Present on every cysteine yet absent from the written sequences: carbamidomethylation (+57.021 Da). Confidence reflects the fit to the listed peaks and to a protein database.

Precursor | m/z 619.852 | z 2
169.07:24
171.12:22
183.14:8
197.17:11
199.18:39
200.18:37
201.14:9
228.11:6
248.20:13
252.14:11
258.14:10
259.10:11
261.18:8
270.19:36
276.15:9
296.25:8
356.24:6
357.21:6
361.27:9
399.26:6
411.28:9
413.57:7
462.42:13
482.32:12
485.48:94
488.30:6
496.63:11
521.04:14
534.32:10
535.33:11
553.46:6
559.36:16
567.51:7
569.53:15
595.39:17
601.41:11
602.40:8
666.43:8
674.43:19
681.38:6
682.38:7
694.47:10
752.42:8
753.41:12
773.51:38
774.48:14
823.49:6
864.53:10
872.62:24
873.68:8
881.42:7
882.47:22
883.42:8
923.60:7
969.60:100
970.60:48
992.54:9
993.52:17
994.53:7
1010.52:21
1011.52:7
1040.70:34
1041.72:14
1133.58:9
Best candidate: TPAPVVDALVEK
ID confidence: 99%
Next best: none
Modifications: none | Chemical formula: C56H95N13O18 | Theoretical neutral mass: 1237.6918 Da | Cleavages seen: 10 of 11 | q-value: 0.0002 | Residues the ladder does not order: E11-K12
Fragment assignments: a2 = 171.12, b2 = 199.18, b3-H2O = 252.14, y2-H2O = 258.14, y2-NH3 = 259.10, b3 = 270.19, y2 = 276.15, y9^2 = 485.48, y4 = 488.30, y10^2 = 521.04, y5 = 559.36, y11^2 = 569.53, y6 = 674.43, y7 = 773.51, y7 M+1 = 774.48, b9 = 864.53, y8 = 872.62, y8 M+1 = 873.68, y9 = 969.60, y9 M+1 = 970.60, y10 = 1040.70, y10 M+1 = 1041.72

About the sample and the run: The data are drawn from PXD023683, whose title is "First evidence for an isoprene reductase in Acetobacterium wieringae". The sample: organism: enrichment culture (Acetobacterium wieringae and Comamonas sp.); material: cells; medium: H2/bicarbonate minimal medium; treatment: isoprene; time: 10 days. Digestion of the proteins employed trypsin. Which instrument and fragmentation? Orbitrap Fusion Lumos and HCD. Fragments were measured at unit resolution, so match them within 0.5 m/z.